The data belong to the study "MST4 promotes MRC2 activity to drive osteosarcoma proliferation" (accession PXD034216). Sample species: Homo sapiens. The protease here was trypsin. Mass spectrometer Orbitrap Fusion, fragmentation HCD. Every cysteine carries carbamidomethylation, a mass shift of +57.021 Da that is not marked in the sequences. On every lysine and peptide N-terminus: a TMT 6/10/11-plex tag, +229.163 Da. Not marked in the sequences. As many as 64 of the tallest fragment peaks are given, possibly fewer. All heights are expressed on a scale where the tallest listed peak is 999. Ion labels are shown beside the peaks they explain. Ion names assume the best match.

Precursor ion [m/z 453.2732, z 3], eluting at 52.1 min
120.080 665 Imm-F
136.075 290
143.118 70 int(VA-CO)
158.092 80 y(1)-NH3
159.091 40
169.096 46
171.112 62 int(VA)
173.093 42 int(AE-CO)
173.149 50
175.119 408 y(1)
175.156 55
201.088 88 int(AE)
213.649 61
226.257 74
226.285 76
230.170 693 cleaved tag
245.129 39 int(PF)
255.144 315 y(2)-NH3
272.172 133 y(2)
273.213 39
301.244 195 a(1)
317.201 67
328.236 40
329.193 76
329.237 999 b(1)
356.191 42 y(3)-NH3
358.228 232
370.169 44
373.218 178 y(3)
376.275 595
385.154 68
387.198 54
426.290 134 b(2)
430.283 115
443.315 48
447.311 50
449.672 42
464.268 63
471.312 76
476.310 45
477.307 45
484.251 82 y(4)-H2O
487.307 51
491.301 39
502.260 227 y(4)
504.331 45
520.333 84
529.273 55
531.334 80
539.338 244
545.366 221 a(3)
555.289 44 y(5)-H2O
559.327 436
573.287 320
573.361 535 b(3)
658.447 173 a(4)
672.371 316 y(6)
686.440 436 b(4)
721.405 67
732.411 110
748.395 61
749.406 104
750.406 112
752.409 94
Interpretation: VPFLVAETPR 99%
PTMs: only the fixed ones | Chemical formula: C61[13C]4H105N14[15N]O16 | Explained intensity: 59% | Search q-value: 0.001 | Protein match: 5'-AMP-activated protein kinase catalytic subunit alpha-1 (PRKAA1, Q13131) | Position in protein: 375-384 | Taxon: Homo sapiens | Precursor neutral mass: 1356.798 Da | Order taken from the database: V5-A6